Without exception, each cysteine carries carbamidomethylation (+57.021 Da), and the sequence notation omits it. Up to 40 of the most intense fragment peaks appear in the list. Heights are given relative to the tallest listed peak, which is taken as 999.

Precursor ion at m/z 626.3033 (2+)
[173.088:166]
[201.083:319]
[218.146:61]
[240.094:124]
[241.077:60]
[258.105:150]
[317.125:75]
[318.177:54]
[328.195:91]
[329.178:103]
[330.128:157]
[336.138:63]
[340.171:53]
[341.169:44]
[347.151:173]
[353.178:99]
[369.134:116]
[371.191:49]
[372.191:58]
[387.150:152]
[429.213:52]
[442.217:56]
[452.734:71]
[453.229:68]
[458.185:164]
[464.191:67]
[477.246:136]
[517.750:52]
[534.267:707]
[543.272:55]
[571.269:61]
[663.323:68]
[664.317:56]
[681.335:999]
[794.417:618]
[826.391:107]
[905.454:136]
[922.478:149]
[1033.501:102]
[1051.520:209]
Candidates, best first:
1) AEEQLFGMQAK: 99%
PTMs: none
Elemental formula: C54H86N14O18S
Monoisotopic mass: 1250.5965 Da
Error: -3.6 ppm
Explained intensity: 83%
Backbone bonds with an ion: 7 of 10
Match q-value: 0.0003
From protein: Internal virion protein (gp36, A9J7C3)
Location: 165-175
Stretches of unproven order: A1-E2, M8-Q9, A10-K11
Peaks accounted for: b2 201.083, y2 218.146, int(EQ-H2O) 240.094, int(EQ) 258.105, int(GMQ) 317.125, int(LFG) 318.177, y3-H2O 328.195, y3-NH3 329.178, b3 330.128, int(FGM) 336.138, y6^2 341.169, int(EQL-H2O) 353.178, int(EQL) 371.191, int(EEQ) 387.150, y8-NH3^2 453.229, b4 458.185, int(FGMQ) 464.191, y4 477.246, y9-NH3^2 517.750, y5 534.267, a5 543.272, b5 571.269, y6 681.335, y7 794.417, y8-NH3 905.454, y8 922.478, y9-H2O 1033.501, y9 1051.520

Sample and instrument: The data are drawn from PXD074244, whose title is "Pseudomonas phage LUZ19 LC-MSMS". Sample species: Pseudomonas phage LUZ19. Proteolysis was carried out with trypsin. Data were collected on impact II.